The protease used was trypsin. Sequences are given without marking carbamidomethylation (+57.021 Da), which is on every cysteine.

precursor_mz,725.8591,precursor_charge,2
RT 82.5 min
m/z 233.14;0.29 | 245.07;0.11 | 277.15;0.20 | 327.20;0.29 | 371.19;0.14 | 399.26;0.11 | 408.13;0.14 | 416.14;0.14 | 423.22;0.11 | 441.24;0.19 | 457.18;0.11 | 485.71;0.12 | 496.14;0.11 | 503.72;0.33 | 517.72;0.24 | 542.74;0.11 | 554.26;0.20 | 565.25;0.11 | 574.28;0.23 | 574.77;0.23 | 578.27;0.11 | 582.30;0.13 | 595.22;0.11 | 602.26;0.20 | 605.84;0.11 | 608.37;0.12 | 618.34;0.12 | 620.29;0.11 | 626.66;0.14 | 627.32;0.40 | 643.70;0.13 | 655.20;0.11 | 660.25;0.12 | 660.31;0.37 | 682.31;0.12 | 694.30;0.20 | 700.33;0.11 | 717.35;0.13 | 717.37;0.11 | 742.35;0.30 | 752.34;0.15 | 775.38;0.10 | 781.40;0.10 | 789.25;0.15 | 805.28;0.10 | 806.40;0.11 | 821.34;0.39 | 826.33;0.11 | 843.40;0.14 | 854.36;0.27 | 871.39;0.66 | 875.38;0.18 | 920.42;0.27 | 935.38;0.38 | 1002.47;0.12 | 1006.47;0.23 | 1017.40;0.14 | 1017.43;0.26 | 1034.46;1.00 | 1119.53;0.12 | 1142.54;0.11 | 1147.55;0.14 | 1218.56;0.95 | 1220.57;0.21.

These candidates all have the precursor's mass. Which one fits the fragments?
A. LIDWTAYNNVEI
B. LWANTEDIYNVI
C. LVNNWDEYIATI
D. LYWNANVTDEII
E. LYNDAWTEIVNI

C, i.e. LVNNWDEYIATI.

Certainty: confident
Explained peaks:
233.14,y2
277.15,int(YI)
327.20,b3
399.26,y4-H2O
441.24,b4
627.32,b5
717.35,p-NH3++
742.35,b6
806.40,y7-H2O
843.40,a7
854.36,b7-NH3
871.39,b7
1017.43,b8-NH3
1034.46,b8
1147.55,b9
1218.56,b10
1220.57,y10-H2O